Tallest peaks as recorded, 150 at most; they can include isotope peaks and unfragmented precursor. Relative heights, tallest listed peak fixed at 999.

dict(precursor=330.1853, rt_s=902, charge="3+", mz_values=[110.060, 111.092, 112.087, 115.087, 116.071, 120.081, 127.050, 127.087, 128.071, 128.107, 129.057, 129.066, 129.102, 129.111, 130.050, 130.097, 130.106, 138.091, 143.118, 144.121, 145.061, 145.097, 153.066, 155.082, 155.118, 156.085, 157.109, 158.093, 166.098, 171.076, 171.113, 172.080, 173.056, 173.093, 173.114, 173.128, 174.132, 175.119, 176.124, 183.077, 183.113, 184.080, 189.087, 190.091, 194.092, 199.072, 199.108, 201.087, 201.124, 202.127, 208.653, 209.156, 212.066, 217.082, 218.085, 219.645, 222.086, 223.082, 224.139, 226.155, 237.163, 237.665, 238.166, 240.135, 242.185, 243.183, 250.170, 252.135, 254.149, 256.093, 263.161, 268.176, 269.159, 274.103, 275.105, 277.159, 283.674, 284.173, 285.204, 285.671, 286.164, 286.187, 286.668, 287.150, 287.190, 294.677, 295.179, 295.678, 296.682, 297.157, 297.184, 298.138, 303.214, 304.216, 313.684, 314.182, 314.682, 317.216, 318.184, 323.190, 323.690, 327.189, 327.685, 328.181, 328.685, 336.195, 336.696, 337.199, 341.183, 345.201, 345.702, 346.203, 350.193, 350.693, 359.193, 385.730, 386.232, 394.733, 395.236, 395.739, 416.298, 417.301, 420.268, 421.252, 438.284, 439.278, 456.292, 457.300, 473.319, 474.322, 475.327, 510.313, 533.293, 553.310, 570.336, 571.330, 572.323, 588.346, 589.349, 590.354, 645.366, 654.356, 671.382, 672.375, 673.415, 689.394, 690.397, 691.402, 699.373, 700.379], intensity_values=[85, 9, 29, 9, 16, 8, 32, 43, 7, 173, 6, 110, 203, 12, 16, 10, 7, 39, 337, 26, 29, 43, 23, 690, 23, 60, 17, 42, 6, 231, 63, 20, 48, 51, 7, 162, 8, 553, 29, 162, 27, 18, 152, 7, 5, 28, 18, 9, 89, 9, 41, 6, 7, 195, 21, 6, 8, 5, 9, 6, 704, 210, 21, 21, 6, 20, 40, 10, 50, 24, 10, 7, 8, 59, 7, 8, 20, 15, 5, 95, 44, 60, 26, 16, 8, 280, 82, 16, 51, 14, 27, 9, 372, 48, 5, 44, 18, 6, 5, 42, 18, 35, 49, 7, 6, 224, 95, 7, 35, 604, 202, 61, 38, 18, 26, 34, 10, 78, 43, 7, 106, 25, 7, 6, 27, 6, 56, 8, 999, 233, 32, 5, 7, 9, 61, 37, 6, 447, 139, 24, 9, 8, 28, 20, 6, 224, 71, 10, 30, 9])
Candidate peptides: {"EAVTDGLKR": 0.99}
Chemical formula: C41H73N13O15
Monoisotopic mass: 987.5349 Da
Share of listed intensity explained: 74%
Cleavages seen: 7 of 8
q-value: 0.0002
Measured neutral mass: 987.534 Da
Fragment ions: 112.087 R-17 immonium, 143.118 int AV-28, 144.121 int AV-28 isotope, 145.061 int DG-28, 157.109 y1-18, 158.093 y1-17, 171.113 int AV, 173.056 int DG, 173.093 a2, 173.128 int VT-28, 174.132 int VT-28 isotope, 175.119 y1, 176.124 y1 isotope, 183.077 b2-18, 183.113 int VT-18, 184.080 b2-18 isotope, 189.087 int TD-28, 190.091 int TD-28 isotope, 199.072 int TD-18, 201.087 b2, 201.124 int VT, 202.127 int VT isotope, 208.653 y3^2, 209.156 y3^2 isotope, 217.082 int TD, 218.085 int TD isotope, 237.163 y4^2, 237.665 y4^2 isotope, 238.166 y4^2 2nd isotope, 242.185 int LK, 256.093 int TDG-18, 274.103 int TDG, 275.105 int TDG isotope, 285.204 y2-18, 285.671 y5-18^2, 286.164 y5-17^2, 286.187 y2-17, 286.668 y5-17^2 isotope, 287.190 y2-17 isotope, 294.677 y5^2, 295.179 y5^2 isotope, 295.678 y5^2 2nd isotope, 303.214 y2, 304.216 y2 isotope, 336.195 y6-18^2, 336.696 y6-18^2 isotope, 337.199 y6-18^2 2nd isotope, 345.201 y6^2, 345.702 y6^2 isotope, 346.203 y6^2 2nd isotope, 385.730 y7-18^2, 386.232 y7-18^2 isotope, 394.733 y7^2, 395.236 y7^2 isotope, 395.739 y7^2 2nd isotope, 416.298 y3, 417.301 y3 isotope, 421.252 y8-18^2, 456.292 y4-17, 457.300 y4-17 isotope, 473.319 y4, 474.322 y4 isotope, 475.327 y4 2nd isotope, 570.336 y5-18, 588.346 y5, 589.349 y5 isotope, 590.354 y5 2nd isotope, 671.382 y6-18, 689.394 y6, 690.397 y6 isotope, 691.402 y6 2nd isotope

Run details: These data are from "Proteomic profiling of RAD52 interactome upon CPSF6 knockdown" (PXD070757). In terms of species, the sample is from Homo sapiens. Cleaved with trypsin. Tandem mass spectra were obtained on Q Exactive by means of HCD fragmentation.